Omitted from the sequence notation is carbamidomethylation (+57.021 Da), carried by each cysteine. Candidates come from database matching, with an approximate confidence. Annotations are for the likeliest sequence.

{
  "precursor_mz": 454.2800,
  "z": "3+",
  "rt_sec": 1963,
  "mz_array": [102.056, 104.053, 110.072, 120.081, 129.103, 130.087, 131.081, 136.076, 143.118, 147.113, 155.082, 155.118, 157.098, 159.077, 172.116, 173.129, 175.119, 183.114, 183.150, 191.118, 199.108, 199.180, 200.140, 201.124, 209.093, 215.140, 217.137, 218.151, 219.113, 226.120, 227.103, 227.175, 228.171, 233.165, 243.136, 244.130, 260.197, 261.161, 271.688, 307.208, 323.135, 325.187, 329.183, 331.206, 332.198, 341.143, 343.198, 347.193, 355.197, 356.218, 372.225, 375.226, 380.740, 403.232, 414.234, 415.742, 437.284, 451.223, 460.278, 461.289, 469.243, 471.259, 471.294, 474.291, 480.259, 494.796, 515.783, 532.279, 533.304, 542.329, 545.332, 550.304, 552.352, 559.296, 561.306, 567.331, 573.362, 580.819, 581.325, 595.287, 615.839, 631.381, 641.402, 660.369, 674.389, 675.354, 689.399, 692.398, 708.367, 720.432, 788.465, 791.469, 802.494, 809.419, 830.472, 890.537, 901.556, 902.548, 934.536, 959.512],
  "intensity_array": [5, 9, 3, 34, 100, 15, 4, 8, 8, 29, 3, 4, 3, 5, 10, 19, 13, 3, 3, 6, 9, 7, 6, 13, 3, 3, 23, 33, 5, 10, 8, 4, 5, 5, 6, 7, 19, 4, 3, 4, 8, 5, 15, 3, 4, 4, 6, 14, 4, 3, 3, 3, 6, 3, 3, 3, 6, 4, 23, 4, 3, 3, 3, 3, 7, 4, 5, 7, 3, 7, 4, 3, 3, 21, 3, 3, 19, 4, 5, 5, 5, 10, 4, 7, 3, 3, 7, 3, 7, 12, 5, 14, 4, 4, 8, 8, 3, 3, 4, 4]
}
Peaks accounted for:
| m/z | ion |
|---|---|
| 129.10 | y1-H2O |
| 120.08 | imm(F) |
| 218.15 | y2 |
| 147.11 | y1 |
| 460.28 | y4 |
| 573.36 | y5 |
| 329.18 | y3-H2O |
| 130.09 | y1-NH3 |
| 791.47 | y7 |
| 347.19 | y3 |
| 201.12 | y2-NH3 |
| 720.43 | y6 |
| 631.38 | y11++ |
| 890.54 | y8 |
| 343.20 | b3 |
| 200.14 | y2-H2O |
| 102.06 | imm(E) |
| 788.47 | b7 |
| 228.17 | b2 |
| 325.19 | b3-H2O |
| 332.20 | internal AFL |
| 641.40 | b6 |
| 901.56 | b8 |
| 471.29 | b4 |
| 356.22 | internal LIE |
| 414.23 | internal DKVA |
| 372.23 | internal KDK |
| 567.33 | y10++ |
| 552.35 | b5-H2O |
Assignment: VKDKVAFLIEAK
Confidence: very strong
PTMs: none | Formula: C64H109N15O17 | Bond coverage: 11 of 11 | Precursor neutral mass: 1359.818 Da | Order not fixed by the main ion series: none
Apparently also in the isolation window: LSPEGGKFAVDLK, 3+, precursor 454.26. Ions: y2 260.20, y3 375.23, y4 474.29, y5 545.33, y6 692.40, y9 934.54

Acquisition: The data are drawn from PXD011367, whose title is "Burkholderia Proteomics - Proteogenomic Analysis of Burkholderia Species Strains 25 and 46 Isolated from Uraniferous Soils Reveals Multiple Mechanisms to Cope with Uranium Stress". Biological source: Burkholderia sp. H5.7(2011). Conditions of this sample: strain: SRS-46; genome: SAMN08567954; material: cells; treatment: untreated (no uranium); dose: 0 µM uranium; time: 1 day; medium: 4 M medium with 0.04% yeast extract. The enzyme used for digestion was trypsin. Measurements were performed with Q Exactive as the instrument.